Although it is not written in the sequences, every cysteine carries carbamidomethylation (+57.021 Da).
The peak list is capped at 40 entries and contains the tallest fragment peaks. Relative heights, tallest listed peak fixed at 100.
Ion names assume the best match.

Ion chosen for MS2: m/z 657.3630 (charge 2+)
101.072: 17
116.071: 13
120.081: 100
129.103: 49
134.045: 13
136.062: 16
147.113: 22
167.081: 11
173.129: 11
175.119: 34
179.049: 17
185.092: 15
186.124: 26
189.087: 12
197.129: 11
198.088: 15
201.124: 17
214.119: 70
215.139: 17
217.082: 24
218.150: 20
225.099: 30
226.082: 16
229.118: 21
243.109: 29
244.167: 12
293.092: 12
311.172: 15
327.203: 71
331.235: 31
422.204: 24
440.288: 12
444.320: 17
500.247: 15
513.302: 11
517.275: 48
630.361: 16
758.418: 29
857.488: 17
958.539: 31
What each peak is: 517.275 y5, 175.119 y1, 958.539 y9, 225.099 b2-H2O, 758.418 y7, 243.109 b2, 101.072 a1, 857.488 y8, 226.082 b2-NH3, 630.361 y6, 500.247 y5-NH3
Best match: QNITVQIPSSAR
P(correct): 99%
Runners-up: -
Modifications: none; Molecular formula: C55H96N18O19; Theoretical neutral mass: 1312.7099 Da; Precursor error: +1.2 ppm; Cleavages seen: 7 of 11; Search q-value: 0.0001; Taxon: Neurospora crassa; Residues whose order the peaks leave open: Q1-N2, P8-A11

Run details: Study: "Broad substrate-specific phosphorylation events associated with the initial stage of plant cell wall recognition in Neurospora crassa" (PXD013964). organism=Neurospora crassa. The digesting enzyme was trypsin. MS/MS acquired on Q Exactive.